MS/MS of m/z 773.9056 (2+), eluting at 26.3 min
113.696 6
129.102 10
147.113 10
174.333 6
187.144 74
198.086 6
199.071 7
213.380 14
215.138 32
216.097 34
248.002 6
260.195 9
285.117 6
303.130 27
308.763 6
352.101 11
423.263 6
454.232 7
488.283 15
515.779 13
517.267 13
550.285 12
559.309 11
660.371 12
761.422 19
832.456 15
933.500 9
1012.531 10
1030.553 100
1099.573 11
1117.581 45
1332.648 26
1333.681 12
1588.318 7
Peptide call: TISQSPTATTAGQGVK
Match confidence: 0.99
Other contenders: nothing close
Mods: none; Formula: C64H111N19O25; Calculated monoisotopic mass: 1545.7999 Da; Matched intensity: 80%; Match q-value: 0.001; Protein match: Enoyl-[acyl-carrier-protein] reductase [NADH] (SAMN05192540_3339, A0A1H4T2U1); Position in protein: 191-206; Neutral mass: 1545.797 Da; Cleavage: one end was not made by the enzyme; Stretches of unproven order: T1-I2, S3-Q4, G12-V15
Annotated peaks:
113.696 6 unknown
129.102 10 y1-H2O
147.113 10 y1
174.333 6 unknown
187.144 74 a2
198.086 6 internal-SQ-H2O
199.071 7 unknown
213.380 14 unknown
215.138 32 b2
216.097 34 internal-SQ
248.002 6 unknown
260.195 9 unknown
285.117 6 internal-SQS-H2O
303.130 27 internal-SQS
308.763 6 unknown
352.101 11 unknown
423.263 6 unknown
454.232 7 unknown
488.283 15 y5
515.779 13 y11^2
517.267 13 b5
550.285 12 y12-H2O^2
559.309 11 y6
660.371 12 y7
761.422 19 y8
832.456 15 y9
933.500 9 y10
1012.531 10 y11-H2O
1030.553 100 y11
1099.573 11 y12-H2O
1117.581 45 y12
1332.648 26 unknown
1333.681 12 unknown
1588.318 7 unknown

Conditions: Origin (species): Maribacter sp. MAR_2009_72. Recorded for this sample: strain: MAR_2009_72 (DSM 29384); material: cells; medium: HaHa_100V with 0.3 g/L casamino acids; treatment: galactose; dose: 2 g/L; time: harvest at OD600 0.25. Enzymatic digestion was performed using trypsin. Acquisition details: instrument Q Exactive HF, fragmentation HCD.